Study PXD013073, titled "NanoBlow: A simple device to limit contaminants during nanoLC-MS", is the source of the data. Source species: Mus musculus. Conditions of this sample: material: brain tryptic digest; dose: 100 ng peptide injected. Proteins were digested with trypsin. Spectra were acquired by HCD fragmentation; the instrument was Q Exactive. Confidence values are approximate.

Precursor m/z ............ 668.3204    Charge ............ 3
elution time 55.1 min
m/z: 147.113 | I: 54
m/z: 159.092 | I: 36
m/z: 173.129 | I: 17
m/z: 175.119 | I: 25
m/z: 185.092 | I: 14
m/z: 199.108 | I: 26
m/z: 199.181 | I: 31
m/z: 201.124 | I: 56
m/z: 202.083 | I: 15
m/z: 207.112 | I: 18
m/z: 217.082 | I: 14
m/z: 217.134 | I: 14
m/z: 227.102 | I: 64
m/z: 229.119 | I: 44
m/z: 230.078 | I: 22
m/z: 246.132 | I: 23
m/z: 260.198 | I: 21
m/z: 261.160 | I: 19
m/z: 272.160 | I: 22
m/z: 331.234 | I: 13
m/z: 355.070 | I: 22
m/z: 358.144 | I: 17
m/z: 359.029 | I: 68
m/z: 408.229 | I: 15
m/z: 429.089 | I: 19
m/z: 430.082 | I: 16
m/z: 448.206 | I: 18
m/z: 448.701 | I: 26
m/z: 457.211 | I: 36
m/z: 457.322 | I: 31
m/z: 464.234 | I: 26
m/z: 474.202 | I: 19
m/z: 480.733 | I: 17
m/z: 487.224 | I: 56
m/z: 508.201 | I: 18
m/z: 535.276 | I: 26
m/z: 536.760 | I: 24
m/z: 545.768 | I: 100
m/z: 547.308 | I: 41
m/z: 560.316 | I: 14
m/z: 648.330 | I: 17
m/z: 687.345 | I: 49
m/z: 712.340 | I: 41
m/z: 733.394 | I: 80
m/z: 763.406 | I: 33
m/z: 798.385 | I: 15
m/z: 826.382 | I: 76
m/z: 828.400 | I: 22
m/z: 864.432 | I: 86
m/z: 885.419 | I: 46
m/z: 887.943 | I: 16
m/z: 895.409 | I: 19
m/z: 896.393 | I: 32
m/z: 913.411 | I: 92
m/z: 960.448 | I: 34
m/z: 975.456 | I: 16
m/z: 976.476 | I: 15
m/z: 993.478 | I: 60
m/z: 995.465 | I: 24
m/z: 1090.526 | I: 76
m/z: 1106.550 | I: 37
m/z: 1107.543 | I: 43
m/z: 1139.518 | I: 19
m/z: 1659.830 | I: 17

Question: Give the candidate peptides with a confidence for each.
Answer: DNTRPGANSPEMWSEAIK
Estimated probability: 0.99
Other candidates: -

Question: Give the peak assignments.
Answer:
147.113,y1
159.092,W immonium
185.092,int. SP
199.108,int. PE-CO
202.083,a2
217.082,int. SE
227.102,int. PE
230.078,b2
260.198,y2
331.234,y3
358.144,int. PEM
448.206,b9-H2O 2+
448.701,b9-NH3 2+
457.211,b9 2+
474.202,int. WSEA
487.224,b4
536.760,y9-H2O 2+
545.768,y9 2+
547.308,y5
712.340,b7
733.394,y6
798.385,a8
826.382,b8
828.400,y15-NH3 2+
864.432,y7
885.419,a9
895.409,b9-H2O
896.393,b9-NH3
913.411,b9
975.456,y8-H2O
993.478,y8
1090.526,y9
1139.518,b11